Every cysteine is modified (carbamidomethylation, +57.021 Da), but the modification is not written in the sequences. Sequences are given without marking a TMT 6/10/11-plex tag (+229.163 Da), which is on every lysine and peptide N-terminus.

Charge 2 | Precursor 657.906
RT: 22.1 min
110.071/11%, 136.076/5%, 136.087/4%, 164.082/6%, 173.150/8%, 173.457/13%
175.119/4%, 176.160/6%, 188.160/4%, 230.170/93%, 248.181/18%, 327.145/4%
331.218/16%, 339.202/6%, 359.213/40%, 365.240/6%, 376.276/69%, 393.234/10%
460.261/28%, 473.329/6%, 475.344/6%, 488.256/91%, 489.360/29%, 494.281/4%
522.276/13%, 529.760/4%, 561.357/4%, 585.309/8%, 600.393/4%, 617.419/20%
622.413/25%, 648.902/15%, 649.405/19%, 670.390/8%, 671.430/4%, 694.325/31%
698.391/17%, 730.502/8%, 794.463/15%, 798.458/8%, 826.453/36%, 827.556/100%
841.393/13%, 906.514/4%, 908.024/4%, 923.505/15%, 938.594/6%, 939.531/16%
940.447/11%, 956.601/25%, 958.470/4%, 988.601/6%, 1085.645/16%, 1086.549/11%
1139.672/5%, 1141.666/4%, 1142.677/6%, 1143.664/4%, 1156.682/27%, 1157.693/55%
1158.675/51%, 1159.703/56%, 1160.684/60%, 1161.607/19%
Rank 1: EEPLQLK (confident, 99%)
Mods: only the fixed ones
Calculated monoisotopic mass: 1313.7960 Da
Bonds covered: 6 of 6
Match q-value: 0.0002
From protein: Cilia- and flagella-associated protein 65 (CFAP65, Q6ZU64)
Protein positions: 873-879
Protein's organism: Homo sapiens
Ion assignments: 230.170 is tag ion, 331.218 is a1, 339.202 is internal PLQ, 359.213 is b1, 376.276 is y1, 460.261 is a2, 488.256 is b2, 489.360 is y2, 585.309 is b3, 600.393 is y3-NH3, 617.419 is y3, 648.902 is p-H2O++, 649.405 is p-H2O++ M+1, 698.391 is b4, 730.502 is y4, 798.458 is a5, 826.453 is b5, 827.556 is y5, 938.594 is y6-H2O, 939.531 is b6, 956.601 is y6

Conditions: Organism: Homo sapiens. Recorded for this sample: material: sperm from semen; clinical group: normal. Protein digestion was performed with trypsin. The instrument in this experiment was Orbitrap Fusion; ions were fragmented by HCD.